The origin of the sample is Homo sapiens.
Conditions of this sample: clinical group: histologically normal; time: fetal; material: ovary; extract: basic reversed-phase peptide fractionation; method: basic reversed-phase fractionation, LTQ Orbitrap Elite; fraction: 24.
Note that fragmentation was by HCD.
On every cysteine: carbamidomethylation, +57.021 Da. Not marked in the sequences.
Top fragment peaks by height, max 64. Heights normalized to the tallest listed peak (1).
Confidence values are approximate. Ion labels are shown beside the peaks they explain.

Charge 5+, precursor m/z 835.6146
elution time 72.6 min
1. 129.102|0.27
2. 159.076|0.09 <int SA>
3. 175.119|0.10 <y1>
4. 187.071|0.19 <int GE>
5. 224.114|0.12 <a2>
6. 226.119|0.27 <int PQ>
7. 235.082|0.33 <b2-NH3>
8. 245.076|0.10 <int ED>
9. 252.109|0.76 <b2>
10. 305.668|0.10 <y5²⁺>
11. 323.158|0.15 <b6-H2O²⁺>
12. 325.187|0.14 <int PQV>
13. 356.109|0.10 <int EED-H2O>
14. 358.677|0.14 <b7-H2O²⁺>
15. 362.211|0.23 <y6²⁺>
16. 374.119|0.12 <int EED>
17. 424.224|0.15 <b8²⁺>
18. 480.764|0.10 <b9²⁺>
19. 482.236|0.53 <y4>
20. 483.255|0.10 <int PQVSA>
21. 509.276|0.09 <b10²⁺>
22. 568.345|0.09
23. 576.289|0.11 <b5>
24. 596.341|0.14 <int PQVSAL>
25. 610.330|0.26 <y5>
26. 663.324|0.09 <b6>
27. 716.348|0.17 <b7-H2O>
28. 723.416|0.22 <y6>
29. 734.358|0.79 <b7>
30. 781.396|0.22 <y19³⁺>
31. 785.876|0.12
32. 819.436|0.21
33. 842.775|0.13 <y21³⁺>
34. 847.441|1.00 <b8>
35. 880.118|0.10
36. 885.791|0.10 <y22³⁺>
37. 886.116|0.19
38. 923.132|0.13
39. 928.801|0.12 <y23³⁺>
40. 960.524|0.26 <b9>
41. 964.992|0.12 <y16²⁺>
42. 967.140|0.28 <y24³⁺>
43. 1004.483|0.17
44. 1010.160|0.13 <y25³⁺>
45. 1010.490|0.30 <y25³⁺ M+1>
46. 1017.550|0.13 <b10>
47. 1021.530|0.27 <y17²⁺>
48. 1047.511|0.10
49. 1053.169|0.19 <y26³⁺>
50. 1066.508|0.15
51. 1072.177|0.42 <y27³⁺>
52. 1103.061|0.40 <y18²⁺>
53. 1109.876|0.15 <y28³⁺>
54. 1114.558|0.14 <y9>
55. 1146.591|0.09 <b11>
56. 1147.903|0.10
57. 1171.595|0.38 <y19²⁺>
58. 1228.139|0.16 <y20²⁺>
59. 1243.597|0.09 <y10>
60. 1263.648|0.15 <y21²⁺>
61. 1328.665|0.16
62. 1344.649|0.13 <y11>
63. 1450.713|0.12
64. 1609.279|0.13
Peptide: NHPQVSALLGEEDEEALHYLTRVEVTEFEDIKSGYR [confident, 99%]
PTMs: none; Precursor error: +1.8 ppm; Matched intensity: 84%; Cleavages seen: 24 of 35; Source protein: Protein SET (SET, Q01105); Protein's organism: Homo sapiens